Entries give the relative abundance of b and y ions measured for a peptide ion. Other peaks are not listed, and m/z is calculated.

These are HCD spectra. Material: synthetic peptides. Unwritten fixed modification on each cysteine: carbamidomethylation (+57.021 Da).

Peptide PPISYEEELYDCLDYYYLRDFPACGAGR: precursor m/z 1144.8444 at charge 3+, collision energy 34
854.899:100 y14++
835.388:62 y8
1048.969:47 y17++
308.197:32 b3
395.229:30 b4
688.320:28 y7
175.119:19 y1
195.113:19 b2
1106.483:17 y18++
687.335:17 b6
1188.015:15 y19++
1563.168:13 y25++
1244.557:13 y20++
816.377:13 b7
945.420:12 b8
950.415:11 y9
1309.078:11 y21++
558.292:10 b5
1373.599:10 y22++
1058.504:10 b9
1438.120:10 y23++
1336.594:9 b11
360.199:9 y4
773.367:7 y13++
520.230:7 y5
912.412:6 y15++
1519.652:6 y24++
232.140:6 y2
968.954:5 y16++
691.835:3 y12++
1382.663:3 y12
303.178:3 y3

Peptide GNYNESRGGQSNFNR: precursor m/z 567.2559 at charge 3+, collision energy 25
683.316:100 y12++
764.848:86 y13++
765.364:64 y6
626.295:53 y11++
561.774:43 y10++
172.072:22 b2
637.305:21 y5
335.135:7 b3
436.230:7 y3
518.258:6 y9++
879.407:3 y8
578.221:3 b5
289.162:3 y2
319.156:2 y5++
449.178:2 b4
532.231:2 b10++
383.186:2 y6++
468.202:2 b9++
275.640:1 y4++
440.207:1 y8++
175.119:1 y1
822.385:1 y7
935.397:1 b9
439.691:1 b8++
575.747:1 b11++
218.619:1 y3++

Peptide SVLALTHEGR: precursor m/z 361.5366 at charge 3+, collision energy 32
599.290:100 y5
498.242:66 y4
361.183:65 y3
249.625:60 y4++
300.148:55 y5++
712.374:48 y6
232.140:39 y2
187.108:31 b2
783.411:28 y7
392.209:28 y7++
356.690:23 y6++
175.119:20 y1
448.751:4 y8++
300.192:2 b3
896.495:1 y8
371.229:1 b4

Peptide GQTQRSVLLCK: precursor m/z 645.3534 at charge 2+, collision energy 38
307.143:100 y2
870.479:93 b8
983.563:58 b9
757.395:43 b7
147.113:33 y1
420.228:20 y3
658.327:15 b6
186.087:14 b2
571.295:11 b5
1104.619:10 y9
533.312:8 y4
1143.594:8 b10
572.301:4 b10++
1003.572:4 y8
287.135:3 b3
875.513:3 y7
719.412:3 y6
552.813:3 y9++
435.743:3 b8++
379.201:3 b7++
329.667:1 b6++
286.151:1 b5++